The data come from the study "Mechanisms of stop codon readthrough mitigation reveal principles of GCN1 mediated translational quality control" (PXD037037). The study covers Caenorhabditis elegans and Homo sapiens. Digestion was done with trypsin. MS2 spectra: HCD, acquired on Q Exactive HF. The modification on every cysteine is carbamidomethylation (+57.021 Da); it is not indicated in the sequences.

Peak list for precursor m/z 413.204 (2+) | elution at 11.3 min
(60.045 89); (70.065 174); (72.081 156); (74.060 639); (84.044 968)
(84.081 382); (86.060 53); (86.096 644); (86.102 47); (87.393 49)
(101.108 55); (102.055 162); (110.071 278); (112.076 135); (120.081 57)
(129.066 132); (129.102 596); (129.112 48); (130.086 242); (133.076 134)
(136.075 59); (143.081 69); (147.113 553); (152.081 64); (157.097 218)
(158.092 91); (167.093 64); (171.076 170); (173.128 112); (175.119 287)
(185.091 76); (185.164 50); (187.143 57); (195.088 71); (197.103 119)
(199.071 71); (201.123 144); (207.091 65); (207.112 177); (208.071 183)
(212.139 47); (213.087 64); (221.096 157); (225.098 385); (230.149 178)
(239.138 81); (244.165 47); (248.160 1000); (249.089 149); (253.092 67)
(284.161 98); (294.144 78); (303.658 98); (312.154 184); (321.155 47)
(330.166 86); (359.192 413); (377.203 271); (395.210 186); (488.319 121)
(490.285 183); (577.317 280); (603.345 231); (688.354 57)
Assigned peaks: 147.113 y1 +K, 248.160 y2 +T, 377.203 y3 +E, 490.285 y4 +L, 577.317 y5 +S, 249.089 b2 +M[Oxidation]T, 129.102 y1-H2O, 130.086 y1-NH3, 230.149 y2-H2O, 359.192 y3-H2O, 185.091 b2-CH4SO, 221.096 a2, 312.154 internal SLE-H2O, 330.166 internal SLE, 60.045 immonium S, 74.060 immonium T, 84.044 immonium E-H2O, 84.081 immonium K-NH3, 86.096 immonium L/I, 101.108 immonium K, 102.055 immonium E
Peptide call: M[Oxidation]TSLETK [0.99]
Matched intensity: 60% | Protein match: Proliferation marker protein Ki-67 (MKI67, P46013) | Protein's organism: Homo sapiens